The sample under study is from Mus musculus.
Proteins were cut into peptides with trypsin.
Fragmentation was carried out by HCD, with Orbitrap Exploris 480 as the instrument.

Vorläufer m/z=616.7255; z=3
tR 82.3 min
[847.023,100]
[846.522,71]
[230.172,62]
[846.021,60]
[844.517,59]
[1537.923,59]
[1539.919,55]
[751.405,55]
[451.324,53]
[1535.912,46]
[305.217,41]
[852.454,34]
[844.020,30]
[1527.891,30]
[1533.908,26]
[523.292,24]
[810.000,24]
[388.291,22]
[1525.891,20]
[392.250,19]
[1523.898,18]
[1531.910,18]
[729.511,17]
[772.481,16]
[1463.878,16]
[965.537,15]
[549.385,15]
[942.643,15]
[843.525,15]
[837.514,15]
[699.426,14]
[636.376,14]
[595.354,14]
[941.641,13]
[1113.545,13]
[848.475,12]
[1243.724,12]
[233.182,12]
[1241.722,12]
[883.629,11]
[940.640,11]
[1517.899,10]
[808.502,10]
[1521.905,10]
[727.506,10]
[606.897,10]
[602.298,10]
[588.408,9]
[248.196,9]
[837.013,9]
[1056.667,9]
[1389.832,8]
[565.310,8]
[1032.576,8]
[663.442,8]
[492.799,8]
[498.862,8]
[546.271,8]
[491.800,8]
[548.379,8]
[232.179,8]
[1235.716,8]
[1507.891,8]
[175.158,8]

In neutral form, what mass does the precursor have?
First m/z − 1.00728, then × 3: 1847.155 Da.

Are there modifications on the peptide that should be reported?
Yes, a TMTpro tag on the N-terminus, a TMTpro tag on K7 and a TMTpro tag on K8.

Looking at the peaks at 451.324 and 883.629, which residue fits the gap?
Peak-to-peak difference 432.305; matches lysine (K) with a TMTpro tag, residue mass 432.302.

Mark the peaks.
y1: 451.324
y2: 883.629
y3^2+: 498.862
y4^2+: 549.385
y5^2+: 606.897
y6^2+: 663.442
b1: 392.250
b2: 523.292
b3: 636.376
b4: 751.405
b5: 852.454
b6: 965.537
b7^2+: 699.426
tag ion: 305.217

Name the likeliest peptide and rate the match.
#1 (+304.21)-SMLDTIK(+304.21)K(+304.21) 99%

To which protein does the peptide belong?
Glutamate receptor ionotropic, delta-1 (Grid1, Q61627), residues 364 to 371.

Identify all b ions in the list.
b1, b2, b3, b4, b5, b6 and b7.

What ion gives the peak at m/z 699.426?
You are looking at b7^2+ at m/z 699.426, which corresponds to the first 7 residues (SMLDTIK), charge 2+.